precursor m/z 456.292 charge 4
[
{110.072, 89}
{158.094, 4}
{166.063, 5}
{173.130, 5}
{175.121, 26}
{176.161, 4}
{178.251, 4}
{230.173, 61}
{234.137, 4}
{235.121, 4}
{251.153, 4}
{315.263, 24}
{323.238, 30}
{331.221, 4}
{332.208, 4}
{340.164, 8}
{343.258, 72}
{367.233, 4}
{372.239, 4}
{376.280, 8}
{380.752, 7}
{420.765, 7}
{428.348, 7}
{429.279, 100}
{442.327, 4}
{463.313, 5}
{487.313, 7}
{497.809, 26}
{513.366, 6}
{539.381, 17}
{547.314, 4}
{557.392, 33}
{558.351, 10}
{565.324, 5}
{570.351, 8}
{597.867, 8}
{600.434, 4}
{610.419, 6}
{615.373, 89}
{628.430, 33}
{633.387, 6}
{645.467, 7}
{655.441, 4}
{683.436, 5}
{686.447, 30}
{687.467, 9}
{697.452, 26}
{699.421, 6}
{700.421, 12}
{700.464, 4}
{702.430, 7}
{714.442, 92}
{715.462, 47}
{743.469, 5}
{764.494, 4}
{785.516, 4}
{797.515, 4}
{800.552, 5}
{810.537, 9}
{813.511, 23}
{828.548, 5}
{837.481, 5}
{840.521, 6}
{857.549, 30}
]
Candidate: [+229.1629]-IITASIHPDK[+229.1629]IR 0.99
Modified residues: a TMT 6/10/11-plex tag on the N-terminus and a TMT 6/10/11-plex tag on K10
Formula: C77[13C]8H146N20[15N]2O21
Calculated monoisotopic mass: 1821.1242 Da
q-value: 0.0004
Source protein: Polyribonucleotide nucleotidyltransferase (pnp, B8FR00)
Taxon: Desulfitobacterium hafniense
Fragment matches:
[
{110.072, 89} imm H
{158.094, 4} y1-NH3
{166.063, 5} ?
{173.130, 5} ?
{175.121, 26} y1
{176.161, 4} ?
{178.251, 4} ?
{230.173, 61} whole tag
{234.137, 4} ?
{235.121, 4} internal HP
{251.153, 4} internal IH
{315.263, 24} a1
{323.238, 30} y3 2+
{331.221, 4} ?
{332.208, 4} y6 3+
{340.164, 8} ?
{343.258, 72} b1
{367.233, 4} ?
{372.239, 4} y4-NH3 2+
{376.280, 8} ?
{380.752, 7} y4 2+
{420.765, 7} y5-NH3 2+
{428.348, 7} a2
{429.279, 100} y5 2+
{442.327, 4} ?
{463.313, 5} ?
{487.313, 7} ?
{497.809, 26} y6 2+
{513.366, 6} ?
{539.381, 17} b3-H2O
{547.314, 4} ?
{557.392, 33} b3
{558.351, 10} ?
{565.324, 5} ?
{570.351, 8} internal PDK[+229.1629]
{597.867, 8} y8 2+
{600.434, 4} a4
{610.419, 6} b4-H2O
{615.373, 89} ?
{628.430, 33} b4
{633.387, 6} y9 2+
{645.467, 7} y3
{655.441, 4} ?
{683.436, 5} internal PDK[+229.1629]I
{686.447, 30} ?
{687.467, 9} a5
{697.452, 26} b5-H2O
{699.421, 6} ?
{700.421, 12} ?
{700.464, 4} ?
{702.430, 7} ?
{714.442, 92} ?
{715.462, 47} b5
{743.469, 5} y4-NH3
{764.494, 4} ?
{785.516, 4} ?
{797.515, 4} ?
{800.552, 5} a6
{810.537, 9} b6-H2O
{813.511, 23} ?
{828.548, 5} b6
{837.481, 5} ?
{840.521, 6} y5-NH3
{857.549, 30} y5
]

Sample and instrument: The sample originates from Desulfitobacterium hafniense DCB-2. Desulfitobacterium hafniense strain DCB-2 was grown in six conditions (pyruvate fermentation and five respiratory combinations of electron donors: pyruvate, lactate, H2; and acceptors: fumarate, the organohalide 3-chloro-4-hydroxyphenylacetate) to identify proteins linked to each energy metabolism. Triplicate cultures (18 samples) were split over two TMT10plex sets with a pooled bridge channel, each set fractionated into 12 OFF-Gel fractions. Enzyme used for proteolysis: trypsin. How were the spectra acquired? On Orbitrap Fusion Lumos, using HCD.